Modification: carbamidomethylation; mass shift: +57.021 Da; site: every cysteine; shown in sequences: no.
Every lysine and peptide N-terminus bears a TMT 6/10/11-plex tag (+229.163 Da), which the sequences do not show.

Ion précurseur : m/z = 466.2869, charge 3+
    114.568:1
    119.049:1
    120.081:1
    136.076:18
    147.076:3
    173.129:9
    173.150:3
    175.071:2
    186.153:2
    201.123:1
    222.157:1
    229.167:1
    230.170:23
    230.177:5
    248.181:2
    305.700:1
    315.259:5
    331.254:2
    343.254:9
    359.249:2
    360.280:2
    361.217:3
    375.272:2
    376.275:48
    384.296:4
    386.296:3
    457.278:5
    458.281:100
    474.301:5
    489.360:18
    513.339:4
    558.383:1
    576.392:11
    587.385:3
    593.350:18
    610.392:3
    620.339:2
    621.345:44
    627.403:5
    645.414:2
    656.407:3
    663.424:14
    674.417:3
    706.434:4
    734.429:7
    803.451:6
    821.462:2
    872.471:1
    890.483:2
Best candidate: LDYLSSLK
Confidence: very high, 99%
Modified residues: only the fixed ones
Theoretical neutral mass: 1395.8379 Da
Explained intensity: 84%
Bond coverage: 7 of 7
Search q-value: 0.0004
Protein's organism: Homo sapiens
Observed mass: 1395.839 Da
Order not shown by the fragments: none
What each peak is: immonium Y 136.076, int SS-CO 147.076, int LS-CO 173.129, int SS 175.071, int LS 201.123, tag ion 230.170, a1 315.259, b1 343.254, y1-NH3 359.249, y1 376.275, b2 458.281, y2 489.360, y3-H2O 558.383, y3 576.392, a3 593.350, b3 621.345, y4-H2O 645.414, y4 663.424, a4 706.434, b4 734.429, b5-H2O 803.451, b5 821.462, b6-H2O 890.483

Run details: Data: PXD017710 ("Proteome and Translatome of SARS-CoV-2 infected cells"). Species sampled: Homo sapiens. The sample: run type: fraction series; material: cells; fraction: 7. Enzymatic digestion was performed using trypsin. MS/MS on Q Exactive HF, fragmentation by HCD.